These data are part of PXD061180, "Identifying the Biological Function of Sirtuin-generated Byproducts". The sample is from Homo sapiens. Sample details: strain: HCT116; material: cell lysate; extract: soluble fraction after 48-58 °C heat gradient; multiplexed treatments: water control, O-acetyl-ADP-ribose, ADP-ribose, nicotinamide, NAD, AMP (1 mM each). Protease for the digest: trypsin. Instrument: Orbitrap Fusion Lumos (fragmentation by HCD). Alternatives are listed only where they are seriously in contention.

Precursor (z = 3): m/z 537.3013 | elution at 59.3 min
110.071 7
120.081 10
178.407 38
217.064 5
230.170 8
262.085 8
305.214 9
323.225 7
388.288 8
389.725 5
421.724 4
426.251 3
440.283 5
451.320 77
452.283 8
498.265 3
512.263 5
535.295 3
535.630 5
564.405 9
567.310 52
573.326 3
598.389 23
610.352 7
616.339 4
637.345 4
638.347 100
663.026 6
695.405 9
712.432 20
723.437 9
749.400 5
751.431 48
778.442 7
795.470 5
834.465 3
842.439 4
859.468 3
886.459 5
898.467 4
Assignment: (tmtpro)-FDAIM(ox)NFK(tmtpro)
Probability correct: 99%
Calculated mass: 1608.8831 Da | Precursor error: -0.6 ppm | Bonds covered: 7 of 7 | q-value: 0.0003 | Protein: Elongation factor 2 (EEF2, P13639) | Residues: 301-308 | Protein's organism: Homo sapiens | Specificity: one end was not made by the enzyme | Residues the ladder does not order: none
Ions assigned:
| m/z | ion |
|---|---|
| 120.081 | Imm-F |
| 262.085 | internal M(ox)N |
| 305.214 | cleaved tag |
| 421.724 | y4-NH3++ |
| 451.320 | y1+ |
| 452.283 | b1+ |
| 567.310 | b2+ |
| 598.389 | y2+ |
| 610.352 | a3+ |
| 638.347 | b3+ |
| 695.405 | y3-NH3+ |
| 712.432 | y3+ |
| 723.437 | a4+ |
| 751.431 | b4+ |
| 795.470 | y4-CH4SO+ |
| 834.465 | b5-CH4SO+ |
| 842.439 | y4-NH3+ |
| 859.468 | y4+ |
| 898.467 | b5+ |